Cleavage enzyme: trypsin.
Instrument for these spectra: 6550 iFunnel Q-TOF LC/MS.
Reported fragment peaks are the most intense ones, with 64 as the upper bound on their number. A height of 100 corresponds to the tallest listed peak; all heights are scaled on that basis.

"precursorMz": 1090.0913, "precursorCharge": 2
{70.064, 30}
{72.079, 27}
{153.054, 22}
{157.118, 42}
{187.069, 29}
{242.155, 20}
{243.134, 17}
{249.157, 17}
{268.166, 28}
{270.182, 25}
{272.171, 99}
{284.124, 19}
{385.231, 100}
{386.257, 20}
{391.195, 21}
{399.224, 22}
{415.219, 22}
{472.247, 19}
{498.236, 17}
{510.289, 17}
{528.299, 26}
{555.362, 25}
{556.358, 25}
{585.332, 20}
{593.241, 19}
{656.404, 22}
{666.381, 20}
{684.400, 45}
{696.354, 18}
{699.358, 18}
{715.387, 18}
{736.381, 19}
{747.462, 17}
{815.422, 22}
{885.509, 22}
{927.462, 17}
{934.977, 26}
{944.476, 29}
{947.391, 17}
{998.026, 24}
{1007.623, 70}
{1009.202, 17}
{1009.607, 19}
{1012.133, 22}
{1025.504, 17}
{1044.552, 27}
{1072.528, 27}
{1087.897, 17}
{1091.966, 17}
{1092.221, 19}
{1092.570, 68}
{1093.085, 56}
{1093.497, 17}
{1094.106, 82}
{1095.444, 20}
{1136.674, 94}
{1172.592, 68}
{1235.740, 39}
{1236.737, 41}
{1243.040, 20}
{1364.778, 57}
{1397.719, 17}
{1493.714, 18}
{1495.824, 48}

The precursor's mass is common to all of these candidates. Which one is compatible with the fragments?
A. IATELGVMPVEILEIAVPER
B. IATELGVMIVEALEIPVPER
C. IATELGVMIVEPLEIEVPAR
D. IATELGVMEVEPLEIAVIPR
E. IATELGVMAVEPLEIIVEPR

Selected: D, IATELGVMEVEPLEIAVIPR.

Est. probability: 0.99
Marked peaks: {"70.064": "immonium P", "72.079": "immonium V", "243.134": "internal EL", "268.166": "b3-H2O", "270.182": "internal LGV", "272.171": "y2", "399.224": "internal ELGV", "415.219": "b4", "510.289": "b5-H2O", "528.299": "b5", "555.362": "y5", "585.332": "b6", "666.381": "b7-H2O", "684.400": "b7", "815.422": "b8", "944.476": "b9", "1007.623": "y9", "1136.674": "y10", "1172.592": "b11", "1235.740": "y11", "1236.737": "y11 iso1", "1364.778": "y12", "1495.824": "y13"}